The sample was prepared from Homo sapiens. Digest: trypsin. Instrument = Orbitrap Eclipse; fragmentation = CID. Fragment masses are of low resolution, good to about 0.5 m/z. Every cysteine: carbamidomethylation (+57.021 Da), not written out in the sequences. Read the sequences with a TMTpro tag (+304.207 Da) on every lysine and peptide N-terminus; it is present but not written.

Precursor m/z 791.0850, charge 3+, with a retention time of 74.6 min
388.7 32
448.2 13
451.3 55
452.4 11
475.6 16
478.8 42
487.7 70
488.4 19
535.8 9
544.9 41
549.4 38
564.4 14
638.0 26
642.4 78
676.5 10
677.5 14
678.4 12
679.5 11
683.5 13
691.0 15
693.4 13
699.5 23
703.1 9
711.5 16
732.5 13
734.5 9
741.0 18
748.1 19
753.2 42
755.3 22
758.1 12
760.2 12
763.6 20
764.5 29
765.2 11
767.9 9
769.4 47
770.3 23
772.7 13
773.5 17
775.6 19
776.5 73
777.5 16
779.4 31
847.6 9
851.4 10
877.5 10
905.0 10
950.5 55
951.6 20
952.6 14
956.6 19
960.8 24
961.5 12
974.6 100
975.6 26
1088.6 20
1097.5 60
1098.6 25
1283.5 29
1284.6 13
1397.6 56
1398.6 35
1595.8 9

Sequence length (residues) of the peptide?
15 residues long.

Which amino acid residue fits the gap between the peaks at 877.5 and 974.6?
The residue matching the gap of 97.1 is proline (P), residue mass 97.1.

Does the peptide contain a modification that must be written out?
Modifications to report: none.

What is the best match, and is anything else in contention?
TDNSEVFWNPTPDIK
Probability: 99%

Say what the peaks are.
388.7 (y4++), 451.3 (y1+), 452.4 (y1+ 13C), 487.7 (y6++), 535.8 (y7-H2O++), 544.9 (y7++), 549.4 (b7++), 564.4 (y2+), 638.0 (y8++), 642.4 (b8++), 699.5 (b9++), 711.5 (y9++), 748.1 (b10++), 776.5 (y4+), 777.5 (y4+ 13C), 851.4 (b5+), 877.5 (y5+), 950.5 (b6+), 951.6 (b6+ 13C), 956.6 (y6-H2O+), 974.6 (y6+), 975.6 (y6+ 13C), 1088.6 (y7+), 1097.5 (b7+), 1098.6 (b7+ 13C), 1283.5 (b8+), 1284.6 (b8+ 13C), 1397.6 (b9+), 1398.6 (b9+ 13C), 1595.8 (b11+)

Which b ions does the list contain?
b5, b6, b7, b8, b9, b10 and b11.

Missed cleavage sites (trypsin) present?
No site was missed.

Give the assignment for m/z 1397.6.
That's b9+ at m/z 1397.6, in other words the first 9 residues (TDNSEVFWN), charge 1+.